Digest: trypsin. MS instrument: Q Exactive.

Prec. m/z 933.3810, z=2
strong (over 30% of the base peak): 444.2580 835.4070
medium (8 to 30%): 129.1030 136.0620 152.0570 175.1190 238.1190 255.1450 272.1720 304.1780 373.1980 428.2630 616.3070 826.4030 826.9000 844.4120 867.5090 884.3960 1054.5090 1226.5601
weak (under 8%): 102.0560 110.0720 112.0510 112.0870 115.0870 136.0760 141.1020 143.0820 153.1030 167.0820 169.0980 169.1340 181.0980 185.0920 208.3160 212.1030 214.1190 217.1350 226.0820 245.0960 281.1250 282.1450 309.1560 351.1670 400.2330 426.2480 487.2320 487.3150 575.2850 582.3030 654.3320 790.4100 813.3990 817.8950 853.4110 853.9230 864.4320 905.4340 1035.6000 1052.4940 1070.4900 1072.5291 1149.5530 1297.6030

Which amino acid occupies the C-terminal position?
R (arginine).

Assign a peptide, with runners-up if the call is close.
{"RFS(ph)NLGGGVS(ph)DGDATPR": "98%"}

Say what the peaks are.
112.0870 imm R-NH3
175.1190 y1
214.1190 int(GGV)
255.1450 y2-NH3
272.1720 y2
304.1780 b2
373.1980 b3-H3PO4
426.2480 y4-H2O
444.2580 y4
616.3070 y6
884.3960 prec-H3PO4(2+)
1070.4900 y12-H3PO4

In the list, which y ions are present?
y1, y2, y4 and y6.